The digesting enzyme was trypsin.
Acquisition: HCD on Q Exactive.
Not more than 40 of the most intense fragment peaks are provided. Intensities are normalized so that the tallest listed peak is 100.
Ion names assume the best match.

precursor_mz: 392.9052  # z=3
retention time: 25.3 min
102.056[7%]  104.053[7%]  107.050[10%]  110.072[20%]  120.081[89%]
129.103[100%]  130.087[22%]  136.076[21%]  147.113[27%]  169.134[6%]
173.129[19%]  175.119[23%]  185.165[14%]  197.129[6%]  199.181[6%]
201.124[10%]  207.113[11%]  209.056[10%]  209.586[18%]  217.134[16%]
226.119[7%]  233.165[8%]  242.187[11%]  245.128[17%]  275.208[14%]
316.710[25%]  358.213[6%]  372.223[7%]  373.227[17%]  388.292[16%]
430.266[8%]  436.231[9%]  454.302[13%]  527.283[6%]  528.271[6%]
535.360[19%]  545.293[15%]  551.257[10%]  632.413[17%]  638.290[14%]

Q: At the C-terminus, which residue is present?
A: Lysine, i.e. K.

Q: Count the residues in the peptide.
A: Residues: 10.

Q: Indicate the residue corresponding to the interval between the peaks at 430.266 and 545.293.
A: With a residue mass of 115.027, aspartate (D) matches the gap of 115.027.

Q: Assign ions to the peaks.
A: y1 +K 147.113 | y2 +K 275.208 | y3 +L 388.292 | y4 +F 535.360 | y5 +P 632.413 | y5^2 316.710 | b4 430.266 | b5 +D 545.293 | y1-H2O 129.103 | y1-NH3 130.087 | b5-H2O 527.283 | b5-NH3 528.271 | int(PFL) 358.213 | Imm-F 120.081

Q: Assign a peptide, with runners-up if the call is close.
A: {"KTTVDPFLKK": "99%"}

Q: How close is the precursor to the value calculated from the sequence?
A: m/z (calc) = 392.9044; error = +2.0 ppm.

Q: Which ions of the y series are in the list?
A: y1, y2, y3, y4 and y5.

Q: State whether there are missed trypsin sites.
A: 2, located after K1 and K9.